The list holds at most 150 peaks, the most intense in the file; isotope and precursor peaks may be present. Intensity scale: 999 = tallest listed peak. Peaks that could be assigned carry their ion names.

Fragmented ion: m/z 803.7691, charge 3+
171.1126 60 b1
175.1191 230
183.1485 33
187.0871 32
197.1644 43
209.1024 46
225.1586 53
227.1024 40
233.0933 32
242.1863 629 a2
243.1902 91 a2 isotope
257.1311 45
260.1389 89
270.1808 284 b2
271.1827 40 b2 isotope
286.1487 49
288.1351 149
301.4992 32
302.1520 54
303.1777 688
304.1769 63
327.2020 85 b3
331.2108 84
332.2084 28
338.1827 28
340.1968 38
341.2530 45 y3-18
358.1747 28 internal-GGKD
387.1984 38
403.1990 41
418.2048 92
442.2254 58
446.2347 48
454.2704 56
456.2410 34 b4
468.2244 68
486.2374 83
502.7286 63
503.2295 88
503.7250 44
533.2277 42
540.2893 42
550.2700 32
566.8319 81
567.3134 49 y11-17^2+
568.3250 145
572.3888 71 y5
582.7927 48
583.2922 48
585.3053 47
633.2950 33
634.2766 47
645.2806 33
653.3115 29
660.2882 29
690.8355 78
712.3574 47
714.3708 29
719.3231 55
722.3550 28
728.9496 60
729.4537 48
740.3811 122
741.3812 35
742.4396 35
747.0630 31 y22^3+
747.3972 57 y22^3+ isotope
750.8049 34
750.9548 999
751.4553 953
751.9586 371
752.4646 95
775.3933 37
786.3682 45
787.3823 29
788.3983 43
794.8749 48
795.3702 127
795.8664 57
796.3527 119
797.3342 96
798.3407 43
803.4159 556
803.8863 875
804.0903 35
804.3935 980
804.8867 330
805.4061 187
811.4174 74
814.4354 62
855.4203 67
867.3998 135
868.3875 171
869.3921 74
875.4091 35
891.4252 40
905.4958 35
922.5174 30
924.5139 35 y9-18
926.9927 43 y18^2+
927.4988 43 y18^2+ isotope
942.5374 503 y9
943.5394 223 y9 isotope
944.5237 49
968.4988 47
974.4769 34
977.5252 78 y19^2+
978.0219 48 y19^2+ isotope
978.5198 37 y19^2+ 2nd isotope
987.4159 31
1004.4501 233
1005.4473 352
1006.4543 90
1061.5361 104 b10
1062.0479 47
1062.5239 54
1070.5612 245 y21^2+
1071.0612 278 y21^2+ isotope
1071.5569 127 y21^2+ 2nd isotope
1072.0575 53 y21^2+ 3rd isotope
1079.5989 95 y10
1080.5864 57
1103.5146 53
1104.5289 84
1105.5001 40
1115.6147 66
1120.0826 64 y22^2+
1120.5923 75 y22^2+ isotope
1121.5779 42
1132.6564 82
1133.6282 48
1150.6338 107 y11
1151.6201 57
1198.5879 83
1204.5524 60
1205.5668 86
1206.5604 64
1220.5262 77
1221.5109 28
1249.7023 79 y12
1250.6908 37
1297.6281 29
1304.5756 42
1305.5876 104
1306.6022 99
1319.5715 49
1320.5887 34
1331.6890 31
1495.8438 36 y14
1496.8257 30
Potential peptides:
* [+57.0215]-IVGETGGKDFVVAHPSADRGVLK (0.85)
* anything else (0.15)
Theoretical neutral mass: 2408.2812 Da
Mass error: +1.8 ppm
Observed mass: 2408.285 Da

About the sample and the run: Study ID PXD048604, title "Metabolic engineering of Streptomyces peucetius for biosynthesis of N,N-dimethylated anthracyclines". The biological source of the sample is Streptomyces peucetius subsp. caesius. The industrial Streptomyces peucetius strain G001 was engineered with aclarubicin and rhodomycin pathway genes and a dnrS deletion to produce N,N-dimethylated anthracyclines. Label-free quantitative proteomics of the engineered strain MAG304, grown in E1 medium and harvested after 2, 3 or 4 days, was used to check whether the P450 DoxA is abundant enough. Protein digestion was performed with trypsin. Tandem mass spectra were obtained on Q Exactive HF by means of HCD fragmentation.